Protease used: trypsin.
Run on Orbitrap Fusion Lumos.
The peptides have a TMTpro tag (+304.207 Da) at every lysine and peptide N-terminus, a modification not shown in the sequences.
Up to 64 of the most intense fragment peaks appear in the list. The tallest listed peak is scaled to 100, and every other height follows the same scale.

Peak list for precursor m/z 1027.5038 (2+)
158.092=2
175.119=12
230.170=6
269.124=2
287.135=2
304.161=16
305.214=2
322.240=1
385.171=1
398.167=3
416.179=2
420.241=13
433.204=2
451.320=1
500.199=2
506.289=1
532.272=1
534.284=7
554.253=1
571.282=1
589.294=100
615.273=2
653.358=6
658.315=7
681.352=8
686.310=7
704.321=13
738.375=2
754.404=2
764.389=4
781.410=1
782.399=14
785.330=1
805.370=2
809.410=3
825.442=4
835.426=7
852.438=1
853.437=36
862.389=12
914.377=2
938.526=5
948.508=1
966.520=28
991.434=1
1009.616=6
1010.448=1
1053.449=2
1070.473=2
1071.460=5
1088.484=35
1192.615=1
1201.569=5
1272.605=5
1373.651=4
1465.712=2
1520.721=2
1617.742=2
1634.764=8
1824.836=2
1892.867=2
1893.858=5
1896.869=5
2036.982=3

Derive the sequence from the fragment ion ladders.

The precursor is at m/z 1027.5038, its charge is 2+, and its neutral mass is 2052.993 Da.

y-ion ladder, read starting at the C-terminus, from H2O plus a proton (19.018):
y1 175.119: +156.101 = R
y2 304.161: +129.042 = E
y3 433.204: +129.043 = E
y4 532.272: +99.068 = V
y5 589.294: +57.022 = G
y6 704.321: +115.027 = a mass that would fit D
y7 805.370: +101.049 = T
y8 862.389: +57.019 = G
y9 991.434: +129.045 = E
y10 1088.484: +97.050 = P
y11 1201.569: +113.085 = L/I
y12 1272.605: +71.036 = A
y13 1373.651: +101.046 = T
y14 1520.721: +147.070 = F
y15 1634.764: +114.043 = N
Going from the last y ion to the whole peptide (MH+): 419.24 = D with the terminal +304.21

Reading the b ions from the N-terminus, with a proton (1.007) as the start:
b1 420.241: +419.234 = D with the terminal +304.21
b2 534.284: +114.043 = N
b3 681.352: +147.068 = F
b4 782.399: +101.047 = T
b5 853.437: +71.038 = A
b6 966.520: +113.083 = L/I
b8 1192.615: +226.095 = a gap (could be E + P, in either order)
b(n) 1465.712: +273.097 = a gap (could be S + W, in either order)

What the steps support is DNFTALPEGT[115.027 Da]GVEER; they leave the rest open. Leu and Ile weigh the same, so both are written L.

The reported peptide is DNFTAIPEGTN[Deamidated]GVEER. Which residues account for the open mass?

N[Deamidated] weighs 115.027, for the gap of 115.027.
Total: 2052.992 Da calculated, 2052.993 Da from the precursor.

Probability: 0.99
Labelled peaks:
mz,ion
175.12,y1
304.16,y2
433.20,y3
532.27,y4
589.29,y5
704.32,y6
805.37,y7
862.39,y8
991.43,y9
1088.48,y10
1201.57,y11
1272.61,y12
1373.65,y13
1520.72,y14
1634.76,y15
420.24,b1
534.28,b2
681.35,b3
782.40,b4
853.44,b5
966.52,b6
1192.62,b8
1465.71,b11
158.09,y1-NH3
287.14,y2-NH3
416.18,y3-NH3
571.28,y5-H2O
686.31,y6-H2O
1070.47,y10-H2O
1071.46,y10-NH3
1617.74,y15-NH3
764.39,b4-H2O
835.43,b5-H2O
948.51,b6-H2O
506.29,a2
653.36,a3
754.40,a4
825.44,a5
938.53,a6
385.17,internal PEGT
500.20,internal PEGTN[Deamidated]
305.21,whole tag